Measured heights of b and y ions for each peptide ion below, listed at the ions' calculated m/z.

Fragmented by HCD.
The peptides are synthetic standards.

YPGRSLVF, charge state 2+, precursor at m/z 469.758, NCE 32
166.086	629	y1
261.123	20	b2
265.155	70	y2
318.145	20	b3
337.685	60	b6++
388.227	460	y7++
474.246	20	b4
561.278	50	b5
621.372	20	y5
674.362	350	b6
678.393	490	y6
773.430	220	b7
775.446	999	y7

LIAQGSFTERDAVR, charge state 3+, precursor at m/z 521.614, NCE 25
227.175	140	b2
298.213	20	b3
540.775	10	y9++
569.286	140	y10++
633.315	130	y11++
668.834	999	y12++
725.376	70	y13++

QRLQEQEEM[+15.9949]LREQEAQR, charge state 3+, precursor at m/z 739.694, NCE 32
175.119	999	y1
374.215	999	y3
631.316	333	y5
653.314	333	y10++
655.352	666	b5
760.358	666	y6
912.453	666	b7
922.434	666	b14++
957.952	333	b15++
966.958	666	y15++

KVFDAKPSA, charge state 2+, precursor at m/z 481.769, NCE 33
177.087	71	y2
228.171	178	b2
274.140	999	y3
375.239	71	b3
393.729	36	b7++
402.235	178	y4
437.245	36	b8++
473.272	392	y5
490.266	107	b4
561.303	178	b5
588.299	178	y6
689.398	178	b6
735.367	678	y7
834.436	214	y8

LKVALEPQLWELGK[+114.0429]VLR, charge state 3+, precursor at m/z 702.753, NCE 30
175.119	260	y1
242.186	340	b2
288.203	130	y2
341.255	120	b3
387.271	140	y3
400.261	120	y6++
412.292	130	b4
440.269	80	b8++
496.811	50	b9++
525.376	130	b5
557.822	100	y8++
589.850	90	b10++
614.364	70	y9++
629.409	170	y4
654.419	290	b6
686.431	999	y5
726.920	819	y11++
791.441	70	y12++
799.515	769	y6
879.530	410	b8
883.502	90	y14++
928.557	769	y7
933.036	150	y15++
992.614	509	b9
1114.637	579	y8
1178.693	120	b10
1227.721	180	y9
1307.736	90	b11
1452.832	170	y11

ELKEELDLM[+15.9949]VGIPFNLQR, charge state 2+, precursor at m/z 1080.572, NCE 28
175.119	143	y1
303.178	57	y2
416.262	57	y3
500.271	143	b4
530.305	29	y4
629.314	114	b5
742.398	57	b6
774.426	999	y6
857.425	114	b7
887.510	86	y7
944.531	342	y8
970.509	29	b8
1043.600	171	y9
1190.635	114	y10
1216.613	57	b10
1303.719	114	y11
1386.719	114	b12
1418.746	86	y12
1531.830	57	y13
1660.873	29	y14

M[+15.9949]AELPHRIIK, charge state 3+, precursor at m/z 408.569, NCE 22
147.113	200	y1
219.080	200	b2
382.250	932	y6++
438.793	466	y7++
482.755	67	b8++
503.314	999	y8++
538.832	932	y9++
763.494	67	y6

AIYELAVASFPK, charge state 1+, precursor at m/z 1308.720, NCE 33
244.166	400	y2
348.192	150	b3
391.234	210	y3
477.234	669	b4
478.266	380	y4
549.303	529	y5
590.318	430	b5
661.356	999	b6
719.409	170	y7
760.424	629	b7
831.461	280	b8

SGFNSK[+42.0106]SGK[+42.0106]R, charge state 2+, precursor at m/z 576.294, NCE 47
145.061	100	b2
175.119	689	y1
292.129	70	b3
345.224	90	y2
402.246	340	y3
489.278	999	y4
659.383	320	y5
746.416	440	y6
860.458	350	y7

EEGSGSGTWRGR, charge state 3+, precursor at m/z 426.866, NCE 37
175.119	110	y1
232.140	180	y2
259.092	30	b2
287.664	50	y4++
338.188	60	y5++
366.699	250	y6++
410.215	400	y7++
438.725	989	y8++
482.241	350	y9++
510.752	999	y10++
574.321	20	y4
575.273	60	y11++
675.369	10	y5
732.390	20	y6
819.422	10	y7
876.443	10	y8

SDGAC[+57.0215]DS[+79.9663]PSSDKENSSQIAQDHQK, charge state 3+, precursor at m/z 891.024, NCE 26
147.113	50	y1
203.066	80	b2
260.088	270	b3
275.171	90	y2
331.125	260	b4
363.680	20	y6++
412.230	190	y3
420.222	30	y7++
484.251	40	y8++
491.155	130	b5
527.257	120	y4
527.767	70	y9++
571.283	100	y10++
606.182	190	b6
628.305	120	y11++
655.316	190	y5
692.826	90	y12++
708.735	30	b13++
726.353	729	y6
756.874	170	y13++
765.756	80	b14++
773.181	70	b7
809.272	70	b15++
814.387	130	y14++
839.437	430	y7
857.903	200	y15++
901.419	90	y16++
916.817	140	b17++
949.946	999	y17++
967.496	140	y8
973.359	140	b18++
1008.878	40	b19++
1033.445	390	y18++
1054.528	140	y9
1072.907	30	b20++
1090.958	260	y19++
1141.560	80	y10
1159.325	70	b11
1170.974	260	y20++
1198.950	90	b22++
1235.003	110	y22++
1255.603	50	y11
1262.980	60	b23++

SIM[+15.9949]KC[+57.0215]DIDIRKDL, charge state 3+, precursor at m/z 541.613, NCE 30
132.102	150	y1
201.123	350	b2
247.129	50	y2
266.166	60	y4++
322.708	989	y5++
348.159	70	b3
375.224	30	y3
376.159	60	b6++
380.222	130	y6++
436.764	400	y7++
531.325	210	y4
574.292	200	y9++
636.284	70	b5
638.340	360	y10++
644.409	230	y5
711.858	999	y11++
746.368	90	b12++
751.311	220	b6
759.436	370	y6
872.520	50	y7
979.422	150	b8
987.547	70	y8
1147.578	60	y9